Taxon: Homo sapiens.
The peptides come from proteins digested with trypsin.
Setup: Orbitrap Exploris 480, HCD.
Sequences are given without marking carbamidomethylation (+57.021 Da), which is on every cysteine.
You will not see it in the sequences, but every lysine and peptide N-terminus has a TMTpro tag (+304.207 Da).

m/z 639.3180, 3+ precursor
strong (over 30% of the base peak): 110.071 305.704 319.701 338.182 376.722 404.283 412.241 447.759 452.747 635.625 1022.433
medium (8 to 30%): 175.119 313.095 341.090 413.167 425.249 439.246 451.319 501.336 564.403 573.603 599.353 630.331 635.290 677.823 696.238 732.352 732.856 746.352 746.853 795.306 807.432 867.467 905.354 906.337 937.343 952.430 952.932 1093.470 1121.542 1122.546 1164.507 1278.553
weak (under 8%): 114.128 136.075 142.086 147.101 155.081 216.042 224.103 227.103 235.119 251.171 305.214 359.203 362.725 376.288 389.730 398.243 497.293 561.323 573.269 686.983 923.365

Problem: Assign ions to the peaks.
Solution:
y1: 175.12
y2: 338.18
y4: 696.24
y5: 795.31
y6: 923.37
y7: 1022.43
y8: 1093.47
y9: 1164.51
y10: 1278.55
b1: 404.28
b2: 501.34
b3^2: 319.70
b4^2: 376.72
b5^2: 412.24
b6^2: 447.76
b7^2: 497.29
b8^2: 561.32
y6-H2O: 905.35
y6-NH3: 906.34
b6-NH3^2: 439.25
a1: 376.29
int. PH: 235.12
int. AVQV: 398.24
immonium H: 110.07
immonium Y: 136.08
immonium Y(ph): 216.04
cleaved tag: 305.21

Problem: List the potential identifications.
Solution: VPHNAAVQVY[Phospho]DYR
Conf.: 98%
Alternatives: -

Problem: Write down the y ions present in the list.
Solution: y1, y2, y4, y5, y6, y7, y8, y9 and y10.

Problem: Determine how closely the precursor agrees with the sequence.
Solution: The mass error is +0.4 ppm, as the calculated m/z is 639.3177.

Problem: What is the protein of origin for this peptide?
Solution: Major vault protein (MVP, Q14764), residues 462 to 474.

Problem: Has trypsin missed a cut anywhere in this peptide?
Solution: None were missed.